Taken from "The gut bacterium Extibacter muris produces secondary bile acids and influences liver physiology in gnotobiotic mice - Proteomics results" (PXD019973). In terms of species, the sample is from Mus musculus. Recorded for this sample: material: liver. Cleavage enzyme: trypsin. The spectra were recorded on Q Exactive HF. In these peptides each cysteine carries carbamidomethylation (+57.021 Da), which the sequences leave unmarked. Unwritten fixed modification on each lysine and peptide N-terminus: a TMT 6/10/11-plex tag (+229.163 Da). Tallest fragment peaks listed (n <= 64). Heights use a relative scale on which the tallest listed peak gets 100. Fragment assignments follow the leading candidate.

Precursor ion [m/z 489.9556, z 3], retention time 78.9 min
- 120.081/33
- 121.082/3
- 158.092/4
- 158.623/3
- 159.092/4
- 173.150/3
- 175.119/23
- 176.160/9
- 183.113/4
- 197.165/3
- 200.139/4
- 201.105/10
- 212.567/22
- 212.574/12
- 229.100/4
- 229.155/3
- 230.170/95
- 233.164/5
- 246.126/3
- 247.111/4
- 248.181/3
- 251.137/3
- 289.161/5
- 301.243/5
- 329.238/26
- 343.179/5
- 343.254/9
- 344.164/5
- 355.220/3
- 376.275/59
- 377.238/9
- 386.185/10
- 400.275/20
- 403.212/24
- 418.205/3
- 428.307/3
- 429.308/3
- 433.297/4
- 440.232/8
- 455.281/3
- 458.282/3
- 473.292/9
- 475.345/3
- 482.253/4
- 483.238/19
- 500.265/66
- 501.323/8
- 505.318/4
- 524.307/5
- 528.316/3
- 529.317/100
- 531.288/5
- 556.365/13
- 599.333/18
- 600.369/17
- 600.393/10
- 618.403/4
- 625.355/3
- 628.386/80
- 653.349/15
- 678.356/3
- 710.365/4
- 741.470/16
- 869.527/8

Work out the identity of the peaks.
- y1, 175.12
- y3, 403.21
- y4, 500.27
- y5, 599.33
- b1, 329.24
- b2, 400.28
- b3, 529.32
- b4, 628.39
- b5, 741.47
- b6, 869.53
- y1-NH3, 158.09
- y3-NH3, 386.19
- y4-H2O, 482.25
- y4-NH3, 483.24
- y6-NH3, 710.37
- a1, 301.24
- a3, 501.32
- a4, 600.39
- internal-PM-CO, 201.11
- internal-PM, 229.10
- tag ion, 230.17

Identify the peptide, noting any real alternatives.
* VAEVLQVPPMR (99%)

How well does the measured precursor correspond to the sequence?
Error -2.2 ppm vs. calculated m/z 489.9567.

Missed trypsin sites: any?
Zero missed sites.

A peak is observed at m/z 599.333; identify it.
The peak at m/z 599.333 is y5: the last 5 residues (VPPMR), charge 1+.

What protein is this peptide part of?
NADH dehydrogenase [ubiquinone] flavoprotein 2, mitochondrial (Ndufv2, Q9D6J6), residues 100 to 110.